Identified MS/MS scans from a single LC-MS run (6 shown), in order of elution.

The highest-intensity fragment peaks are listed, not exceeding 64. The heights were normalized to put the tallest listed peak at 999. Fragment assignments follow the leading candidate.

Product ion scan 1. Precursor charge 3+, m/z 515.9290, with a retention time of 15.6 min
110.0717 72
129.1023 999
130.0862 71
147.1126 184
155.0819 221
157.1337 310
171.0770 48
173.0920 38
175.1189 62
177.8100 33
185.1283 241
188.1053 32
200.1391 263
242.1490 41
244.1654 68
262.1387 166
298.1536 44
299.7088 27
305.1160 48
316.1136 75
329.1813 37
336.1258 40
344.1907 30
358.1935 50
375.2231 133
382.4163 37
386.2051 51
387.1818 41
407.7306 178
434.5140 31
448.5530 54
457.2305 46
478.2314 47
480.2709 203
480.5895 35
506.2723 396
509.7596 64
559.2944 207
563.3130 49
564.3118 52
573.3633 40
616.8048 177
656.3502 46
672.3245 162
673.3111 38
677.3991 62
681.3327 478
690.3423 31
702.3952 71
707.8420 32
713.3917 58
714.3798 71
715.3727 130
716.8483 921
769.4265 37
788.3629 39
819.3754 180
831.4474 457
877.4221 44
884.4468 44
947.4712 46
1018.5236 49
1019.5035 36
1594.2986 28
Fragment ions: y12++ at 716.8483, y11++ at 681.3327, a2+ at 157.1337, b2+ at 185.1283, y9++ at 559.2944, y6+ at 819.3754, y10++ at 616.8048, y5-H2O+ at 672.3245, internal AED at 316.1136, y8++ at 509.7596, y1+ at 175.1189, y8+ at 1018.5236, y12+++ at 478.2314, y7+ at 947.4712, y5-NH3+ at 673.3111, internal AKE at 329.1813, y12-H2O++ at 707.8420, y5+ at 690.3423
Possible peptides:
1. IAEDVAKEEEKER, 99%

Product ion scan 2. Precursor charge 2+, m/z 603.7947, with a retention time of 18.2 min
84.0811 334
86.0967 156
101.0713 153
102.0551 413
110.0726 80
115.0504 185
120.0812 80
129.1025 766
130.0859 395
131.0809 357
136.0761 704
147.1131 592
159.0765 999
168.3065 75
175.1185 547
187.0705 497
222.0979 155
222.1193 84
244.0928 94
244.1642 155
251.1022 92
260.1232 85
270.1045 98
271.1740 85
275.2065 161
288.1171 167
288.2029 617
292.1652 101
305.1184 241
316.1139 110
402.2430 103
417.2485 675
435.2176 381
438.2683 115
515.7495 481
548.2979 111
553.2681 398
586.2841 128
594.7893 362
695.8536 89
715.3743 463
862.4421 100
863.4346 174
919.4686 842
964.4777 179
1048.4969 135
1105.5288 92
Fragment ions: b2+ at 159.0765, y7+ at 919.4686, y1-H2O+ at 129.1025, Y immonium at 136.0761, y1+ at 147.1131, internal GE at 187.0705, y8-H2O++ at 515.7495, y5+ at 715.3743, E immonium at 102.0551, y9++ at 553.2681, y1-NH3+ at 130.0859, prec-H2O++ at 594.7893, a2+ at 131.0809, K-NH3 immonium at 84.0811, b3+ at 288.1171, y2+ at 275.2065, y8+ at 1048.4969, y3+ at 438.2683, internal YK at 292.1652, y6+ at 862.4421, b3-H2O+ at 270.1045, internal GEG at 244.0928, y9+ at 1105.5288, a3+ at 260.1232, F immonium at 120.0812
Possible peptides:
1. TGEGFYNYKK, 99%

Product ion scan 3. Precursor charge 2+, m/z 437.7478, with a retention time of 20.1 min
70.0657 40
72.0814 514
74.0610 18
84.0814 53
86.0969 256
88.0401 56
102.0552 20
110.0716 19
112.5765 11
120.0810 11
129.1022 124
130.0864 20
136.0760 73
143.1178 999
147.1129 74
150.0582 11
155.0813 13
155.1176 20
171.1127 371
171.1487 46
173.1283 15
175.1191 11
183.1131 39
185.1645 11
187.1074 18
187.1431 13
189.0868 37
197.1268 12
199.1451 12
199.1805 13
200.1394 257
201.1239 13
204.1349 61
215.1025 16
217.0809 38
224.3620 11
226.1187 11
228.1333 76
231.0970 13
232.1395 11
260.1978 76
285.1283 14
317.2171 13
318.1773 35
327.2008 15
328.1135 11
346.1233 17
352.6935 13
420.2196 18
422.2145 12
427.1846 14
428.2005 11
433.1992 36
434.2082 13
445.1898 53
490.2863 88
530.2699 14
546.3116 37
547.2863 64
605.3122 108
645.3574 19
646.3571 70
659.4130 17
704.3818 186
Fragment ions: a2+ at 143.1178, V immonium at 72.0814, b2+ at 171.1127, L/I immonium at 86.0969, y6+ at 704.3818, y1-H2O+ at 129.1022, y5+ at 605.3122, y4+ at 490.2863, y2+ at 260.1978, y1+ at 147.1129, D immonium at 88.0401, K-NH3 immonium at 84.0814, internal VDTE at 445.1898, internal VV-CO at 171.1487, internal DT at 217.0809, internal DT-CO at 189.0868, y1-NH3+ at 130.0864, E immonium at 102.0552, T immonium at 74.0610, internal VD-CO at 187.1074, internal DTE at 346.1233, internal VD at 215.1025, internal TE at 231.0970, y6++ at 352.6935, internal VV at 199.1451, internal DTE-H2O at 328.1135
Possible peptides:
1. AVVDTEIK, 95%

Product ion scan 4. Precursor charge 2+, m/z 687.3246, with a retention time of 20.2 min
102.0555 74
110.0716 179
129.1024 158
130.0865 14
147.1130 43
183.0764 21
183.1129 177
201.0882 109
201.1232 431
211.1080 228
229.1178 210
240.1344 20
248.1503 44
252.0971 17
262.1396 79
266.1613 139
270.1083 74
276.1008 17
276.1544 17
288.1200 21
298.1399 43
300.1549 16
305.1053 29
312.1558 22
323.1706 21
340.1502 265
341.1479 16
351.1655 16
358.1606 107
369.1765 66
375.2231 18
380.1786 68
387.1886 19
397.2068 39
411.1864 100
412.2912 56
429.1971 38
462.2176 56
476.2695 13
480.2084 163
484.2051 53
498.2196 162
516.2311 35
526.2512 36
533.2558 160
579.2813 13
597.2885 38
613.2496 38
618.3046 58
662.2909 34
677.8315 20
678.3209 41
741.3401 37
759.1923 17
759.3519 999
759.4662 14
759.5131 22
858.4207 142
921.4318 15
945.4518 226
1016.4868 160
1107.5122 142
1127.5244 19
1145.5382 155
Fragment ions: y7+ at 759.3519, a2+ at 201.1232, b3-H2O+ at 340.1502, b2-H2O+ at 211.1080, y9+ at 945.4518, b2+ at 229.1178, b5-H2O+ at 498.2196, y10+ at 1016.4868, y5+ at 533.2558, y1-H2O+ at 129.1024, y11+ at 1145.5382, y8+ at 858.4207, internal EA at 201.0882, b3+ at 358.1606, b4-H2O+ at 411.1864, a1+ at 102.0555, internal EAS-H2O at 270.1083, y7++ at 380.1786, y4+ at 462.2176, internal PEAGE at 484.2051, y1+ at 147.1130, internal PEA at 298.1399, prec-H2O++ at 678.3209, internal VPEA at 397.2068, b6-H2O+ at 597.2885, b4+ at 429.1971, internal PEAGEE at 613.2496, y7-H2O+ at 741.3401, b5+ at 516.2311, internal EAS at 288.1200, internal EA-H2O at 183.0764, y11-H2O+ at 1127.5244, y3-H2O+ at 387.1886, y2+ at 276.1544, internal VEA at 300.1549, y1-NH3+ at 130.0865
Possible peptides:
1. EVEASVPEAGEEK, 99%

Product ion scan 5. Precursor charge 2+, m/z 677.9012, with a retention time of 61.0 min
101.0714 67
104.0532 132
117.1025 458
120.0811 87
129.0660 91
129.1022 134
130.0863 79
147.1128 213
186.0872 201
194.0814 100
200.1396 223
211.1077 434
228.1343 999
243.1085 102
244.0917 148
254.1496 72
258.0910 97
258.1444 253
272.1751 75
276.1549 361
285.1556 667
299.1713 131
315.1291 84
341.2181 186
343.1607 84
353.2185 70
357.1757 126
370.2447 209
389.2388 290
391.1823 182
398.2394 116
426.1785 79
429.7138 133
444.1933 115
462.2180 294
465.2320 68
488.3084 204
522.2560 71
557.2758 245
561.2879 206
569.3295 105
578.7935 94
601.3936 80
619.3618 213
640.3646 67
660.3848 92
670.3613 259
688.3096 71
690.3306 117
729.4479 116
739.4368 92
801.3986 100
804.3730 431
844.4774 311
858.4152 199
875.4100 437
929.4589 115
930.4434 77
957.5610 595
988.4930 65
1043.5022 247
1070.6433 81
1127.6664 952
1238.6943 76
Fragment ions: b2+ at 228.1343, y10+ at 1127.6664, b3+ at 285.1556, y8+ at 957.5610, b2-NH3+ at 211.1077, y2+ at 276.1549, y7+ at 844.4774, y3+ at 389.2388, y2-H2O+ at 258.1444, a2+ at 200.1396, y1+ at 147.1128, y11-H2O++ at 619.3618, a4+ at 370.2447, y4+ at 488.3084, internal QG at 186.0872, internal QLV at 341.2181, internal DQ at 244.0917, y1-H2O+ at 129.1022, internal QGI at 299.1713, internal LDQ at 357.1757, y6+ at 729.4479, b4+ at 398.2394, y9+ at 1070.6433, y5+ at 601.3936, y1-NH3+ at 130.0863, y11-NH3+ at 1238.6943, Q immonium at 101.0714
Possible peptides:
1. VQGILDQLVLEK, 99%
Probable second peptide in the scan: IPC(cam)SVLMGANLANEVADEK/3 at m/z 677.67, with y3+ at 391.1823, y4+ at 462.2180, b5+ at 557.2758, y5+ at 561.2879, b6+ at 670.3613, y6+ at 690.3306, b7+ at 801.3986, y7+ at 804.3730, b8+ at 858.4152, y8+ at 875.4100, b9+ at 929.4589, y9+ at 988.4930, b10+ at 1043.5022

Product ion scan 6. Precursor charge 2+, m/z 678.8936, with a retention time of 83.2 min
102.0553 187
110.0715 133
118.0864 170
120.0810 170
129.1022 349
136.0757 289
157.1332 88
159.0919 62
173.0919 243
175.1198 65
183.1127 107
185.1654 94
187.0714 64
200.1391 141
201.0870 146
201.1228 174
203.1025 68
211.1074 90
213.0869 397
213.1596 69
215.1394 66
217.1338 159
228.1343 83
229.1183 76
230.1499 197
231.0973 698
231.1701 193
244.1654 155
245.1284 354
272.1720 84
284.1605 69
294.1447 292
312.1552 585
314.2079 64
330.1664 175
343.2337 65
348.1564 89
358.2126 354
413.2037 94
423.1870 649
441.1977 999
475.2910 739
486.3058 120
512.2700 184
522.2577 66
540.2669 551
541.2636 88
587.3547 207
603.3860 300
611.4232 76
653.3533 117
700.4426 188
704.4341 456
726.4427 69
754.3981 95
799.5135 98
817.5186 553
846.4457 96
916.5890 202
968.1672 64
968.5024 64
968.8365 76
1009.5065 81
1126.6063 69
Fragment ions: b4+ at 441.1977, y4+ at 475.2910, internal TE at 231.0973, b4-H2O+ at 423.1870, b3+ at 312.1552, y7+ at 817.5186, b5+ at 540.2669, y6+ at 704.4341, internal TE-H2O at 213.0869, internal PF at 245.1284, internal PFL at 358.2126, y5+ at 603.3860, b3-H2O+ at 294.1447, y8+ at 916.5890, internal TK at 230.1499, y2+ at 231.1701, E immonium at 102.0553, a5+ at 512.2700, internal VTE at 330.1664, internal VT at 201.1228, y1+ at 118.0864, F immonium at 120.0810, internal PF-CO at 217.1338, internal KPFL at 486.3058, b6+ at 653.3533, a2+ at 183.1127, y7-H2O+ at 799.5135, b7+ at 754.3981, a4+ at 413.2037, b2+ at 211.1074, internal EV at 229.1183, a3+ at 284.1605, b10+ at 1126.6063, y2-H2O+ at 213.1596, internal TE-CO at 203.1025, internal IT at 215.1394, b5-H2O+ at 522.2577, internal ITK at 343.2337, internal VIT at 314.2079
Possible peptides:
1. (pyro)-QVTEVITKPFLV, 99%

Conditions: The material is from Psylliodes chrysocephalus. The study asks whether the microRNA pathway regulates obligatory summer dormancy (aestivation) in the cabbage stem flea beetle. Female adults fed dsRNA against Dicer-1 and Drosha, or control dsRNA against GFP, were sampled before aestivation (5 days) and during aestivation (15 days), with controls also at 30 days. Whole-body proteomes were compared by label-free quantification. Sample details: material: whole body, adult females (pool of 4). Protein cleavage by trypsin. Note that the data were acquired on Q Exactive with HCD fragmentation.